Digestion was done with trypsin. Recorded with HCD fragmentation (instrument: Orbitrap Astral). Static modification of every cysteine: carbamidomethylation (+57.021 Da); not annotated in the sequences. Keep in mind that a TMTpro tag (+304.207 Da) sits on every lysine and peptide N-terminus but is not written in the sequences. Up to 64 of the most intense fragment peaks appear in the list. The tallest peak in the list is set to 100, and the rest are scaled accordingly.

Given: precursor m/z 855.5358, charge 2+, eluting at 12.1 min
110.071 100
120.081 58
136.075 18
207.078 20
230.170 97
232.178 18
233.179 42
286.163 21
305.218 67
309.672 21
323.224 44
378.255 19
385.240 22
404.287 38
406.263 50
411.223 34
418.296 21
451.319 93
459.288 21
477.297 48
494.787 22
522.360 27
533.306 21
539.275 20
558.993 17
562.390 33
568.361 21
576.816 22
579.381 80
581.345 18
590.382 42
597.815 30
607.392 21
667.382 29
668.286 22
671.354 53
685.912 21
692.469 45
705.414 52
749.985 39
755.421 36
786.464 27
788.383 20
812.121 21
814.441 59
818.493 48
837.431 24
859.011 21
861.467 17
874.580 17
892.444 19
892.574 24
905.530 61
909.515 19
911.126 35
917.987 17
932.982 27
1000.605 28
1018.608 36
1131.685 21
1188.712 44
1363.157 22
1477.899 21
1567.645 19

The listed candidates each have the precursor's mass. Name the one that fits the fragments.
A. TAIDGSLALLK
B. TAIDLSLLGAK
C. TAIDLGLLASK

B, namely TAIDLSLLGAK.

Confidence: 0.99
Fragment assignments: 406.263 (b1), 451.319 (y1), 459.288 (b2-H2O), 477.297 (b2), 522.360 (y2), 562.390 (a3), 579.381 (y3), 590.382 (b3), 692.469 (y4), 705.414 (b4), 818.493 (b5), 874.580 (y6-H2O), 892.574 (y6), 905.530 (b6), 1000.605 (b7-H2O), 1018.608 (b7), 1131.685 (b8), 1188.712 (b9)